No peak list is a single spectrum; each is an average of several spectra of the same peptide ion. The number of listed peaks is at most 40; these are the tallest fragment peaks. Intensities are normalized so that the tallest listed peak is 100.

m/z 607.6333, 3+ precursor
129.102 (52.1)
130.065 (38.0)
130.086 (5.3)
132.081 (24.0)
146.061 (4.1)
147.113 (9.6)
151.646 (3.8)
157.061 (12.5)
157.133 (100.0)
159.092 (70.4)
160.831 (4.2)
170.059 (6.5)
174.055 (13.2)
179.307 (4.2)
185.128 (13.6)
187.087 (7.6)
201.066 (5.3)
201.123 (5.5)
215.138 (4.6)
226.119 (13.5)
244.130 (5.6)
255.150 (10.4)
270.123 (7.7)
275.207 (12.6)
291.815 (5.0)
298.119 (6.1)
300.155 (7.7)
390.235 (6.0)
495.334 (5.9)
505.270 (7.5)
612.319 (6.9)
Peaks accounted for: 129.102 (y1-H2O), 130.086 (y1-NH3), 147.113 (y1), 157.133 (a2), 159.092 (W immonium), 185.128 (b2), 244.130 (y4-H2O²⁺), 275.207 (y2), 300.155 (LAD internal), 390.235 (y3)
Candidate: ALEW[+15.9949]LADIW[+15.9949]WDDKK
Estimated confidence: outside chance, 30%
Lower-ranked matches: ALEW[+15.9949]LADIWW[+15.9949]DDKK (outside chance, 30%); ALEWLADIW[+15.9949]W[+15.9949]DDKK (outside chance, 30%)
The peaks do not settle the modification site.

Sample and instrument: Fragmentation type: HCD.